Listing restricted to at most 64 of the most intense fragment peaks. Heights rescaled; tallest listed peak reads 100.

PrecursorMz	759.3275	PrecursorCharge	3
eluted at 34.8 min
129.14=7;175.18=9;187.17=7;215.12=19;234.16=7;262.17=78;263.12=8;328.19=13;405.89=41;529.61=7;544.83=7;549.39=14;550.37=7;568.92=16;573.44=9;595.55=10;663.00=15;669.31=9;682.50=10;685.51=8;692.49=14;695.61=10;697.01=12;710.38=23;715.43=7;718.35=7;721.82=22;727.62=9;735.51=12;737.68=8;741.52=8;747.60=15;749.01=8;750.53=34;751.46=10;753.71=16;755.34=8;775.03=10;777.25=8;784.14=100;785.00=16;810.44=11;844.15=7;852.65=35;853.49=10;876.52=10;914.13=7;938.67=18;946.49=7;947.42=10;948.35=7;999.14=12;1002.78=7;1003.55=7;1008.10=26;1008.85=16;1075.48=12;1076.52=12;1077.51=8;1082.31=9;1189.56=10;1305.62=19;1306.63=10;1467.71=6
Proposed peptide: LGTEGDHPSYMYDGYRGDSR
Match probability: 99%
Competing matches: none
Modified residues: none
Elemental formula: C96H138N28O35S
Share of listed intensity explained: 51%
Cleavages seen: 11 of 19
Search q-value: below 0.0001
Species: Toxoplasma gondii
Order not fixed by the main ion series: G2-T3, G5-D6, S9-Y10, Y12-D13, G14-D18
Interpreted peaks: y1 at 175.18; y2 at 262.17; y7^2+ at 405.89; b10^2+ at 529.61; y9^2+ at 544.83; y14^3+ at 568.92; b6 at 573.44; y17^3+ at 669.31; b7 at 710.38; y19^3+ at 721.82; y12^2+ at 735.51; y13-H2O^2+ at 775.03; y13^2+ at 784.14; y7 at 810.44; y14^2+ at 852.65; b9-H2O at 876.52; y16^2+ at 938.67; b18-H2O^2+ at 999.14; y17^2+ at 1002.78; b18^2+ at 1008.10; y19^2+ at 1082.31

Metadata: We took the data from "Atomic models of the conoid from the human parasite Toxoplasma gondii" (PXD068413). The sample is from Toxoplasma gondii. Cryo-EM structures of the Toxoplasma gondii conoid complexes were determined and conoid proteins identified. Proteomics of isolated conoid preparations (gel-separated, pooled sections) supported protein identification; a single run is deposited. Proteins were digested with trypsin. Data acquired on Orbitrap Eclipse. Fragments were measured at unit resolution, so match them within 0.5 m/z.